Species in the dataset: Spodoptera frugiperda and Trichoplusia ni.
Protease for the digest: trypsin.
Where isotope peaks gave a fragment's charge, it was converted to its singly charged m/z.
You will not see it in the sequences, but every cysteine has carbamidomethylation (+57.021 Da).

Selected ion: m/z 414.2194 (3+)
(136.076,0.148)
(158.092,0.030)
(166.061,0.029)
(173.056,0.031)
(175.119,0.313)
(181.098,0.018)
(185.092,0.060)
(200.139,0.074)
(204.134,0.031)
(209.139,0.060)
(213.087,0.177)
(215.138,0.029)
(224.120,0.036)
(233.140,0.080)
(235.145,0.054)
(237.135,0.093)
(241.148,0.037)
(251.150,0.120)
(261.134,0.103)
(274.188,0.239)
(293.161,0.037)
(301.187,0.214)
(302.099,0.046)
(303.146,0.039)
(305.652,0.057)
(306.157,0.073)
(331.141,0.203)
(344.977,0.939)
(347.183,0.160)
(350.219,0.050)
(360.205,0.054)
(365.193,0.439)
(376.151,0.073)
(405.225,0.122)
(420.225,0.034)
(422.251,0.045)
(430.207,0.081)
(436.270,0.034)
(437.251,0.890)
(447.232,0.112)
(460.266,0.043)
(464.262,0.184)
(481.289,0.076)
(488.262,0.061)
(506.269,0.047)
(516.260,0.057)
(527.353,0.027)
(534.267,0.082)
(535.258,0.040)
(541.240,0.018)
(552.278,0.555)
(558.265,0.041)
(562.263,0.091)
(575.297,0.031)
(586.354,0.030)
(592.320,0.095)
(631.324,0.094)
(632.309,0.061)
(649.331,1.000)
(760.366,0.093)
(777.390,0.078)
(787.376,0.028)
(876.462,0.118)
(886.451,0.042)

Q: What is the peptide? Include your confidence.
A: NLHVQPDYVR
Assignment confidence: secure, 99%
Close rivals: none

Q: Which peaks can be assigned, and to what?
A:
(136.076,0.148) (imm Y)
(158.092,0.030) (y1-NH3)
(166.061,0.029) (?)
(173.056,0.031) (?)
(175.119,0.313) (y1)
(181.098,0.018) (?)
(185.092,0.060) (internal PD-CO)
(200.139,0.074) (a2)
(204.134,0.031) (?)
(209.139,0.060) (internal HV-CO)
(213.087,0.177) (internal PD)
(215.138,0.029) (?)
(224.120,0.036) (b4-NH3²⁺)
(233.140,0.080) (?)
(235.145,0.054) (?)
(237.135,0.093) (internal HV)
(241.148,0.037) (?)
(251.150,0.120) (internal LH)
(261.134,0.103) (?)
(274.188,0.239) (y2)
(293.161,0.037) (?)
(301.187,0.214) (?)
(302.099,0.046) (?)
(303.146,0.039) (?)
(305.652,0.057) (?)
(306.157,0.073) (?)
(331.141,0.203) (?)
(344.977,0.939) (?)
(347.183,0.160) (b3-H2O)
(350.219,0.050) (internal LHV)
(360.205,0.054) (?)
(365.193,0.439) (b3)
(376.151,0.073) (internal PDY)
(405.225,0.122) (?)
(420.225,0.034) (y3-NH3)
(422.251,0.045) (?)
(430.207,0.081) (?)
(436.270,0.034) (a4)
(437.251,0.890) (y3)
(447.232,0.112) (b4-NH3)
(460.266,0.043) (?)
(464.262,0.184) (b4)
(481.289,0.076) (?)
(488.262,0.061) (?)
(506.269,0.047) (?)
(516.260,0.057) (?)
(527.353,0.027) (?)
(534.267,0.082) (y4-H2O)
(535.258,0.040) (?)
(541.240,0.018) (?)
(552.278,0.555) (y4)
(558.265,0.041) (?)
(562.263,0.091) (?)
(575.297,0.031) (b5-NH3)
(586.354,0.030) (?)
(592.320,0.095) (b5)
(631.324,0.094) (y5-H2O)
(632.309,0.061) (y5-NH3)
(649.331,1.000) (y5)
(760.366,0.093) (y6-NH3)
(777.390,0.078) (y6)
(787.376,0.028) (b7-NH3)
(876.462,0.118) (y7)
(886.451,0.042) (?)

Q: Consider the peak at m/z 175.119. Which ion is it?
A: m/z 175.119 is assigned as y1, that is, the last residue (R), charge 1+.

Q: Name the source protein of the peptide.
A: Large ribosomal subunit protein mL50 (SFRICE_011522, A0A2H1WGX9, Spodoptera frugiperda), residues 190 to 199 (other genes whose proteins hold it: 2).